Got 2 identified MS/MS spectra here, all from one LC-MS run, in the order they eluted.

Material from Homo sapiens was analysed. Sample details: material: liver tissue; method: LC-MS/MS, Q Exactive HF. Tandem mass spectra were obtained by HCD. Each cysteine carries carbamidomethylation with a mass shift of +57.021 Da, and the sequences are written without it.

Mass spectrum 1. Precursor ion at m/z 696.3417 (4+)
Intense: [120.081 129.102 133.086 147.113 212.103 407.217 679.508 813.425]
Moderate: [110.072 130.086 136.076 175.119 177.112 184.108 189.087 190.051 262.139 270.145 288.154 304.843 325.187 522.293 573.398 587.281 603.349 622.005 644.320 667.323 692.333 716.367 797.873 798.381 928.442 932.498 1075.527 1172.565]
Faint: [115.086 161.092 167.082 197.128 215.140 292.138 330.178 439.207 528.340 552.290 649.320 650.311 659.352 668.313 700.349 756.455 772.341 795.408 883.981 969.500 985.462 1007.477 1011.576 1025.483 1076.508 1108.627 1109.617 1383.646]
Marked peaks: 120.081 [imm. F], 407.217 [y7^2], 813.425 [y7], 212.103 [internal PN], 129.102 [y1-H2O], 147.113 [y1], 110.072 [imm. H], 692.333 [b12^2], 587.281 [internal PNIFD], 798.381 [b14^2 13C], 667.323 [internal PGHFLD], 797.873 [b14^2], 270.145 [b3-H2O], 130.086 [y1-NH3], 325.187 [internal PNI], 928.442 [y8], 716.367 [y6], 1172.565 [b10], 189.087 [b2], 522.293 [y4], 262.139 [y2], 184.108 [internal PN-CO], 288.154 [b3], 1075.527 [y9], 330.178 [y5^2], 659.352 [y5], 161.092 [a2], 1383.646 [b12], 552.290 [internal PGHFL], 1025.483 [b9], 700.349 [y12^2], 292.138 [internal PGH], 795.408 [y7-H2O], 985.462 [b17^2], 439.207 [internal PGHF], 649.320 [y22^4], 1007.477 [b9-H2O]
Best hit: TSVLHDDKEFPNPNIFDPGHFLDK (high, 99%)
Mods: none | Bonds covered: 14 of 23 | Source protein: Cytochrome P450 2C8 (CYP2C8, P10632) | Species: Homo sapiens | Residues whose order the peaks leave open: T1-S2, L4-E9, P11-N12, P13-N14, F21-L22

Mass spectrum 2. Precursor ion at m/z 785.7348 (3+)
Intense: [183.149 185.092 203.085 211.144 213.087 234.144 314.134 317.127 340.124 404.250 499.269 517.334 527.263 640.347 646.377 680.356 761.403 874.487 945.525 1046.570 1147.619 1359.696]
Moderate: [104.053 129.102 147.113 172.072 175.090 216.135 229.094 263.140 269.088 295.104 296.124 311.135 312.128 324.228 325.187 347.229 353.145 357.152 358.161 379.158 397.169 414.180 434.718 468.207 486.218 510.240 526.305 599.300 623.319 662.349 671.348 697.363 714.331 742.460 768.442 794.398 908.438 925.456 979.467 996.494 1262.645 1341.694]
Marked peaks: 874.487 [y8], 761.403 [y7], 1359.696 [y13], 213.087 [internal PD], 945.525 [y9], 680.356 [y13^2], 404.250 [y4], 234.144 [y2], 317.127 [b3], 1046.570 [y10], 314.134 [internal PDT], 527.263 [b5], 640.347 [b6], 183.149 [internal PI-CO], 646.377 [y6], 1147.619 [y11], 499.269 [a5], 185.092 [internal PD-CO], 203.085 [b2], 211.144 [internal PI], 517.334 [y5], 671.348 [y13-H2O^2], 296.124 [internal PDT-H2O], 414.180 [b4], 1262.645 [y12], 623.319 [b6-NH3], 510.240 [b5-NH3], 996.494 [b11], 104.053 [imm. M], 129.102 [y1-H2O], 147.113 [y1], 324.228 [internal PII], 325.187 [internal NPI], 175.090 [a2], 347.229 [y3], 979.467 [b11-NH3], 1341.694 [y13-H2O], 599.300 [internal PDTTAL], 925.456 [b10], 486.218 [internal PDTTA], 229.094 [internal GNG], 216.135 [y2-H2O], 697.363 [b7], 172.072 [internal GN], 358.161 [internal LDE]
Best hit: MANPIIGNGGAPDTTALDELGLSK (high, 99%)
Mods: none | Bonds covered: 20 of 23 | Source protein: Carbamoyl-phosphate synthase [ammonia], mitochondrial (CPS1, P31327) | Species: Homo sapiens | Residues whose order the peaks leave open: M1-A2, N8-G10